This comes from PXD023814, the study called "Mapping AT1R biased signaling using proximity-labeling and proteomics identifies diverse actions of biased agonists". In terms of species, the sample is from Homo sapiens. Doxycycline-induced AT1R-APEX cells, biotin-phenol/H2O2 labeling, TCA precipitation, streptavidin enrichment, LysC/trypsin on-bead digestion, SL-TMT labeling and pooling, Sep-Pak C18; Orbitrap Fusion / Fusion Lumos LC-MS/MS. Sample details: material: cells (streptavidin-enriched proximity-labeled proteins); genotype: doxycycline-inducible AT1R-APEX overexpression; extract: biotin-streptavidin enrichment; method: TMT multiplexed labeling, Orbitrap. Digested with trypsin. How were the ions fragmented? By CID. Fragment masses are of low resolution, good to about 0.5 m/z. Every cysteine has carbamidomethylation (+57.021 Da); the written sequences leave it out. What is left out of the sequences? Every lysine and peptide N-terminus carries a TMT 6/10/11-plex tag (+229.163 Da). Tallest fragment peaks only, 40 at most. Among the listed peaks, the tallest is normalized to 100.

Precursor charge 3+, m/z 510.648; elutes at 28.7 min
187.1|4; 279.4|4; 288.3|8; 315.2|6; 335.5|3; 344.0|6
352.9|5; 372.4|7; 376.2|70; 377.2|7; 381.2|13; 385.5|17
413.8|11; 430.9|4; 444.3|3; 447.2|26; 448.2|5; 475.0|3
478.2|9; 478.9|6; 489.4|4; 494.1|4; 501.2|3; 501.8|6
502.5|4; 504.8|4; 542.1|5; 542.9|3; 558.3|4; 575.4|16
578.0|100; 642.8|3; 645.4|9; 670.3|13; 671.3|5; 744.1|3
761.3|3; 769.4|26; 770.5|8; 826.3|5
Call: DVILVGEQAK - secure, 99%
Calculated mass: 1528.9230 Da; Backbone bonds with an ion: 7 of 9; Protein: Guanylate cyclase soluble subunit alpha-2 (GUCY1A2, P33402); Residues: 451-460; Species: Homo sapiens; Observed mass: 1528.922 Da
Fragment assignments: 288.3 = y3++, 376.2 = y1+, 377.2 = y1+ isotope, 381.2 = y5++, 385.5 = b5++, 413.8 = b6++, 430.9 = y6++, 444.3 = b2+, 447.2 = y2+, 448.2 = y2+ isotope, 478.2 = b7++ or y7-H2O++, 558.3 = y3-NH3+, 575.4 = y3+, 578.0 = b9++, 670.3 = b4+, 671.3 = b4+ isotope, 761.3 = y5+, 769.4 = b5+, 770.5 = b5+ isotope, 826.3 = b6+